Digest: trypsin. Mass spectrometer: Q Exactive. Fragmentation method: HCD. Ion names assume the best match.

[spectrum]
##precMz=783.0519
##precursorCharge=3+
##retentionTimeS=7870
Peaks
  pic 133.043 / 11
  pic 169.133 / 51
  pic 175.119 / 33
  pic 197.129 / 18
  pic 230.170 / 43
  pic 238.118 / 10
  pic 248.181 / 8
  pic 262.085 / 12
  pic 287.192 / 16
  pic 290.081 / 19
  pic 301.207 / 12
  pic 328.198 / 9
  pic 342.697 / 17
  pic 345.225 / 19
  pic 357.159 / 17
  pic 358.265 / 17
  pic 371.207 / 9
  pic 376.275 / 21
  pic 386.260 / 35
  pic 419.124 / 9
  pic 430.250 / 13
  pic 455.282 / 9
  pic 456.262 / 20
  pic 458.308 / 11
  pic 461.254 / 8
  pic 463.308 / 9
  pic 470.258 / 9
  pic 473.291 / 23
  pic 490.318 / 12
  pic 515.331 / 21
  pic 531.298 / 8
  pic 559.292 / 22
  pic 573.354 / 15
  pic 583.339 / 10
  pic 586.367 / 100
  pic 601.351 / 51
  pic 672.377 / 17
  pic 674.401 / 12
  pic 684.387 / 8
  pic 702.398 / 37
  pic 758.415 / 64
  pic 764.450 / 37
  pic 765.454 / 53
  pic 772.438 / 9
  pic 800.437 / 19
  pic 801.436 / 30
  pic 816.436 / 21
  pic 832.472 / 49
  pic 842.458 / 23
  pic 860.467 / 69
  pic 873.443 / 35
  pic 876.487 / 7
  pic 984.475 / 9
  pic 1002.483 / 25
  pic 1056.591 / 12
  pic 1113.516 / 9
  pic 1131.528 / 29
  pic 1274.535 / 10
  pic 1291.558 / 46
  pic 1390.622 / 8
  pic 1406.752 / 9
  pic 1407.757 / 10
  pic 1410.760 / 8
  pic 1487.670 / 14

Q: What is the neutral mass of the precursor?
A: Result 2346.134 Da; calc: (m/z − 1.00728) × 3.

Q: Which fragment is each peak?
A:
175.119: y1
345.225: y3
458.308: y4
515.331: y5
586.367: y6
758.415: y8
873.443: y9
1002.483: y10
1131.528: y11
1291.558: y12
1390.622: y13
1487.670: y14
287.192: b1
386.260: b2
473.291: b3
601.351: b4
702.398: b5
860.467: b7
1056.591: b9
328.198: y3-NH3
984.475: y10-H2O
1113.516: y11-H2O
1274.535: y12-NH3
455.282: b3-H2O
583.339: b4-H2O
684.387: b5-H2O
842.458: b7-H2O
358.265: a2
573.354: a4
674.401: a5
832.472: a7
169.133: int. PV-CO
197.129: int. PV
262.085: int. C[Carbamidomethyl]E-CO
290.081: int. C[Carbamidomethyl]E
357.159: int. PVC[Carbamidomethyl]
419.124: int. C[Carbamidomethyl]EE
133.043: imm C(cam)
230.170: intact tag

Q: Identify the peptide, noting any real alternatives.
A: [TMT6plex]-GVSQTGTPVC[Carbamidomethyl]EEDGDAGLGIR (0.99)
Probably co-isolated: [TMT6plex]-AEELQPGFSK[TMT6plex], 2+, precursor 782.44. Ions: y1 376.275, b2 430.250, y2 463.308, b3 559.292, b4 672.377, y5 764.450, b5 800.437